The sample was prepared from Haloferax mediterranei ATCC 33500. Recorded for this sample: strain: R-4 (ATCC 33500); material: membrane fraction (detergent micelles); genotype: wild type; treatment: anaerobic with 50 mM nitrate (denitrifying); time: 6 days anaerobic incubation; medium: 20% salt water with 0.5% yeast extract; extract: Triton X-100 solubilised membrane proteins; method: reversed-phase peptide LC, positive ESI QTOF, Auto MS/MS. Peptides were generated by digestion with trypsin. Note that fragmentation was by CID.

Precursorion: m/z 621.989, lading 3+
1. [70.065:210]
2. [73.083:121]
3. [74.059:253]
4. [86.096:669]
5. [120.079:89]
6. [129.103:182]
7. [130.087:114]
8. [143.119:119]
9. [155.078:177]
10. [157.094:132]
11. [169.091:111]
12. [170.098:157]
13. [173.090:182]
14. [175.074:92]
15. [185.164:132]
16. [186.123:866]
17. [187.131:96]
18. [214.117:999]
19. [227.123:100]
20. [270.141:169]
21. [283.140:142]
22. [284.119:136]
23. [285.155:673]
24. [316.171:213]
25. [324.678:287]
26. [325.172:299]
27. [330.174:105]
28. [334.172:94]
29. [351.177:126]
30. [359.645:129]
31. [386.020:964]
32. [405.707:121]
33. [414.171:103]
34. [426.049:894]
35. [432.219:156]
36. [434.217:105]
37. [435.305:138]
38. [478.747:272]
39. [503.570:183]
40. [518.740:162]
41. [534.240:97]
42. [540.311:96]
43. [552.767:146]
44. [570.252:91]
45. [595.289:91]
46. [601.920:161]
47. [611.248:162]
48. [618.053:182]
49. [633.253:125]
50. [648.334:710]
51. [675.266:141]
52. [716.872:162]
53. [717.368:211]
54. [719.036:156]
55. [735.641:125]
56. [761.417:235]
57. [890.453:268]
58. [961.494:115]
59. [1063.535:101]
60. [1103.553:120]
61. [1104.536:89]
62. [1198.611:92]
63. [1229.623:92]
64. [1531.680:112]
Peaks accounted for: 70.07 [imm. P], 74.06 [y1++], 86.10 [imm. L/I], 120.08 [imm. F], 129.10 [y1-H2O+], 130.09 [y1-NH3+], 173.09 [int AT], 186.12 [a2+], 214.12 [b2+], 285.16 [b3+], 324.68 [y6++], 432.22 [b4+], 648.33 [y6+], 716.87 [y14++], 717.37 [y14++ isotope], 761.42 [y7+], 890.45 [y8+], 961.49 [y9+], 1103.55 [b11+], 1198.61 [b12-H2O+]
Leading candidate: NVAFPATTTAELPADFAK
Confidence: fairly confident
Modified residues: none; Calculated mass: 1862.9414 Da; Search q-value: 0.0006; Source protein: ABC transporter substrate-binding protein (tppA, I3R0K5); Location: 327-344; Species: Haloferax mediterranei; Residues whose order the peaks leave open: N1-V2, P5-T9, P13-A17